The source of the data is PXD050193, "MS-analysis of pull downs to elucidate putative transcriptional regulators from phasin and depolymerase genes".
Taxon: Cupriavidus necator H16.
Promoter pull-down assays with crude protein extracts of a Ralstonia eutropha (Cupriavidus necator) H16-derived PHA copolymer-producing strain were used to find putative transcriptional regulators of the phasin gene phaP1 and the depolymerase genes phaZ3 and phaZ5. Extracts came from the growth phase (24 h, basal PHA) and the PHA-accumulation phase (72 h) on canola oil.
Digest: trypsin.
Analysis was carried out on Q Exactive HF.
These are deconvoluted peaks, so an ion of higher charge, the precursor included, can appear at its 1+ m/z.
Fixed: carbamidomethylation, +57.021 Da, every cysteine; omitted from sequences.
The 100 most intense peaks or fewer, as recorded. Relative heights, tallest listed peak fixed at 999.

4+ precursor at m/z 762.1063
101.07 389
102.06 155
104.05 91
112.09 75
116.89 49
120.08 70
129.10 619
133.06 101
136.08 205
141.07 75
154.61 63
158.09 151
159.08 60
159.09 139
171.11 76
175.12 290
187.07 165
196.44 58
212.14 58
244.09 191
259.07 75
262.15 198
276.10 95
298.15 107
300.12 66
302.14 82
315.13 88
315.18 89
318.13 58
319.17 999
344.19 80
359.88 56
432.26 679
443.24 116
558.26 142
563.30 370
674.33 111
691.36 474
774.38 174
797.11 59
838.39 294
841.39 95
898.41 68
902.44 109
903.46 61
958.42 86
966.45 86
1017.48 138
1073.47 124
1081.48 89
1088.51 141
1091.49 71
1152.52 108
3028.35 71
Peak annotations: 175.12 y_1 +R, 262.15 y_2 +S, 319.17 y_3 +G, 432.26 y_4 +L, 563.30 y_5 +M, 691.36 y_6 +Q, 838.39 y_7 +M(+15.99), 966.45 y_8 +Q, 1081.48 y_9 +D, 1152.52 y_10 +A, 315.18 b_2 +KW, 158.09 b_2++, 443.24 b_3 +Q, 558.26 b_4 +D, 958.42 b_8, 1073.47 b_9 +D, 302.14 y_3-NH3, 674.33 y_6-NH3, 1017.48 y_9-CH4SO, 1088.51 y_10-CH4SO, 298.15 b_2-NH3, 159.08 int AD-CO, 171.11 int VA, 187.07 int AD, 244.09 int QD, 276.10 int QM(+15.99), 300.12 int STE-H2O, 315.13 int ADQ, 318.13 int STE, 101.07 immonium Q, 102.06 immonium E, 104.05 immonium M, 112.09 immonium R-NH3, 136.08 immonium Y, 159.09 immonium W
Best match: KWQDQSGQDKYSTEIVADQM(+15.99)QMLGSR
Assignment confidence: 99%
Chemical formula: C127H201N37O46S2 | Precursor error: -0.2 ppm | Share of listed intensity explained: 77% | Bonds covered: 15 of 25 | Measured neutral mass: 3044.396 Da | Residues whose order the peaks leave open: K1-W2, Q5-Q8, K10-V16